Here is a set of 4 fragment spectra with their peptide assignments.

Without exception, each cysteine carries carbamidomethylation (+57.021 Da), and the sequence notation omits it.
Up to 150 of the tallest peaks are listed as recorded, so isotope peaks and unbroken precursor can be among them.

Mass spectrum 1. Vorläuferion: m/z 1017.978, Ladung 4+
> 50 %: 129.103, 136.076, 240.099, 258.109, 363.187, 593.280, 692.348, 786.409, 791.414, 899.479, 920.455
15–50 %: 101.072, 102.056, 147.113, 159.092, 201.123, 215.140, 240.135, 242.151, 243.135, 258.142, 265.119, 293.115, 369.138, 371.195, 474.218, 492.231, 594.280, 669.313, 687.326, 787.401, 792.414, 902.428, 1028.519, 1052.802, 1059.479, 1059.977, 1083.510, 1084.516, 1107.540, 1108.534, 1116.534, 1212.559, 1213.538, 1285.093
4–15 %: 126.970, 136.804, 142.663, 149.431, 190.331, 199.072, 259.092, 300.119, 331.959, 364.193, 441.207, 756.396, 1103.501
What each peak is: immonium Q = 101.072, immonium E = 102.056, y1-18 = 129.103, immonium Y = 136.076, y1 = 147.113, immonium W = 159.092, int(VT) = 201.123, int(LE-28) = 215.140, int(QE-18) = 240.099, b2-17 = 240.135, int(LQ) = 242.151, int(LE) = 243.135, int(QE) = 258.109, y2-18 = 258.142, int(EE) = 259.092, int(EY-28) = 265.119, int(EY) = 293.115, y3 = 363.187, y3 iso1 = 364.193, int(ELQ) = 371.195, y4-18 = 474.218, y4 = 492.231, y5 = 593.280, y5 iso1 = 594.280, b6-18 = 669.313, b6 = 687.326, y6 = 692.348, b7 = 786.409, y7 = 791.414, y7 iso1 = 792.414, b8 = 899.479, y8 = 920.455, b9 = 1028.519, b18^2 = 1059.479, b18^2 iso1 = 1059.977, y9 = 1083.510, y9 iso1 = 1084.516, y10 = 1212.559
Candidates:
1. KQEETAVLEEDSADWEKELQQELQEYEVVTESEK - high
From protein: Synapse-associated protein 1 (SYAP1, Q96A49)

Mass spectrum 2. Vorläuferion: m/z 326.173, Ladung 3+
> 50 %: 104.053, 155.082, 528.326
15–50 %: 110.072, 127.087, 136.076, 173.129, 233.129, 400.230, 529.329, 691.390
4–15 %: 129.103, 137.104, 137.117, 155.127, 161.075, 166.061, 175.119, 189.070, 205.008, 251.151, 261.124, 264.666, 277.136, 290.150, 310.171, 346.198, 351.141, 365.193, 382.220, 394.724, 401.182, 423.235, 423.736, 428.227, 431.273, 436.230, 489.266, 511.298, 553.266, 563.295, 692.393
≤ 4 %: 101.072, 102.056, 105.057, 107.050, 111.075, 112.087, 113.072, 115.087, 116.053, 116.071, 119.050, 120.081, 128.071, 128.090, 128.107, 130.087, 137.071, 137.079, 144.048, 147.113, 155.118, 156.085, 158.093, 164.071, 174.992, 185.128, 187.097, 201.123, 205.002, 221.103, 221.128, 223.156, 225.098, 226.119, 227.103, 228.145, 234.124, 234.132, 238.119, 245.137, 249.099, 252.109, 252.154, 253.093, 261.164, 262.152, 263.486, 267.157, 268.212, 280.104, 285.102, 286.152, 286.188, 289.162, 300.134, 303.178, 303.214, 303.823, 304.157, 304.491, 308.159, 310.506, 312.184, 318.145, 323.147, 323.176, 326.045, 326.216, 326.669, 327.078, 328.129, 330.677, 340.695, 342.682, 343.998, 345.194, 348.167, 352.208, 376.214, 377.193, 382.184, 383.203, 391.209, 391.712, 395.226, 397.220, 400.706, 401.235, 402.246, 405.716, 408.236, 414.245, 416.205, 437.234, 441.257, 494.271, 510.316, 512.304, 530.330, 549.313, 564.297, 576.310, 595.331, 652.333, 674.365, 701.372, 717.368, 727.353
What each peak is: immonium Q = 101.072, immonium M = 104.053, immonium M iso1 = 105.057, immonium R-17 = 112.087, y1-18 = 129.103, y1-17 = 130.087, immonium Y = 136.076, immonium Y iso1 = 137.079, y1 = 147.113, a2 = 161.075, b2 = 189.070, y6^3 = 263.486, y4^2 = 264.666, y2-17 = 286.188, y2 = 303.214, int(GPY) = 318.145, y5^2 = 346.198, int(PQR) = 382.220, y6^2 = 394.724, y6^2 iso1 = 395.226, y3-17 = 414.245, y7^2 = 423.235, y7^2 iso1 = 423.736, y3 = 431.273, y4-18 = 510.316, y4-17 = 511.298, y4-17 iso1 = 512.304, y4 = 528.326, y4 iso1 = 529.329, y4 iso2 = 530.330, y5-17 = 674.365, y5 = 691.390, y5 iso1 = 692.393
Candidates:
1. MGPYPQRK - very high
From protein: Hypoxia up-regulated protein 1 (HYOU1, Q9Y4L1)

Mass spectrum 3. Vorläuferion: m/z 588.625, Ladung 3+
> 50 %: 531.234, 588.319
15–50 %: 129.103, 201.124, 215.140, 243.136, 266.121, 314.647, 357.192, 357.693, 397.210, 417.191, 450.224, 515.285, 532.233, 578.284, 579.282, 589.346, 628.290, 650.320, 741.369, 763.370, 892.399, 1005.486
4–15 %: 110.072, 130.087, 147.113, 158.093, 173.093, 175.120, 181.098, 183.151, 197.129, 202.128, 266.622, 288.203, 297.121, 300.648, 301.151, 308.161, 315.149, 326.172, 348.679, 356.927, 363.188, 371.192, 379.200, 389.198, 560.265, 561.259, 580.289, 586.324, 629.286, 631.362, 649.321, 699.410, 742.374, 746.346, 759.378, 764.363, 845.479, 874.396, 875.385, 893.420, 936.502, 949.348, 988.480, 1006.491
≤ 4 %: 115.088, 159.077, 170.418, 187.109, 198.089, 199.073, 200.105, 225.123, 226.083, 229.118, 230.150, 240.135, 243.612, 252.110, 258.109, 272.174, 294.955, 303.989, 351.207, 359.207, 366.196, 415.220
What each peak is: immonium H = 110.072, y1-18 = 129.103, y1-17 = 130.087, y1 = 147.113, y3-18^2 = 173.093, int(AQ) = 200.105, int(LE-28) = 215.140, int(LE-18) = 225.123, int(LE) = 243.136, int(HN) = 252.110, b5-18^2 = 266.121, b5-18^2 iso1 = 266.622, b6-18^2 = 314.647, b6-18^2 iso1 = 315.149, y3 = 363.188, b7-18^2 = 371.192, b4-18 = 417.191, y4 = 450.224, b5-18 = 531.234, b5-18 iso1 = 532.233, y5-18 = 560.265, y5-17 = 561.259, y5 = 578.284, b6-18 = 628.290, y6 = 649.321, b7-18 = 741.369, b7-18 iso1 = 742.374, y7-17 = 746.346, b7 = 759.378, y7 = 763.370, y8-18 = 874.396, y8-17 = 875.385, y8 = 892.399, y9-17 = 988.480, y9 = 1005.486, y9 iso1 = 1006.491
Candidates:
1. (ac)-SPAHNPLLENAQSSEK - very high
From protein: Mitogen-activated protein kinase kinase kinase 13 (MAP3K13, O43283)

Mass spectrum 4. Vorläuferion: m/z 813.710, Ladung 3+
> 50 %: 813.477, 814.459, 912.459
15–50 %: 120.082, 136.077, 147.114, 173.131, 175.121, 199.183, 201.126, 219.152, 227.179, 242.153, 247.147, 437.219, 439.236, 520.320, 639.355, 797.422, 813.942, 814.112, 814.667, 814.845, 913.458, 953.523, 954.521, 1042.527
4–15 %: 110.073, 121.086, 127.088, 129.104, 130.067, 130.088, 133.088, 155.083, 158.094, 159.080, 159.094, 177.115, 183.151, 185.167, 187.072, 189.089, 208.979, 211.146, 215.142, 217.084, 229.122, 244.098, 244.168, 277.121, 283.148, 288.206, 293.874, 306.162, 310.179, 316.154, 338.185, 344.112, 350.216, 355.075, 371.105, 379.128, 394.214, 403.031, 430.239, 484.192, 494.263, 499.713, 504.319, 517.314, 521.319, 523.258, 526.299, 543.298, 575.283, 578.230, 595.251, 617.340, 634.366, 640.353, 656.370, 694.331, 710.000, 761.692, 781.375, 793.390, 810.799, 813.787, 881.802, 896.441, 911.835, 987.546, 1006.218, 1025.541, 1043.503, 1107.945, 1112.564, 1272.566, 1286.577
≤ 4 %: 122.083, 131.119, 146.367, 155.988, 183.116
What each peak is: immonium F = 120.082, immonium F iso1 = 121.086, y1-18 = 129.104, y1-17 = 130.088, immonium Y = 136.077, y1 = 147.114, immonium W = 159.094, a2 = 219.152, b2 = 247.147, y2 = 310.179, int(SID) = 316.154, b3 = 394.214, y4 = 520.320, y4 iso1 = 521.319, b4 = 523.258, int(FEWD) = 578.230, y5-17 = 617.340, y5 = 634.366, y6 = 797.422, y7 = 912.459, y7 iso1 = 913.458, y8 = 1025.541, y9 = 1112.564
Candidates:
1. FVFEWDASEDTSIDYNPLYK - very high
From protein: Probable ATP-dependent RNA helicase DDX23 (DDX23, Q9BUQ8)

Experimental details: The sample derives from Homo sapiens. The proteins were cleaved with trypsin. The peptide ions were fragmented by HCD.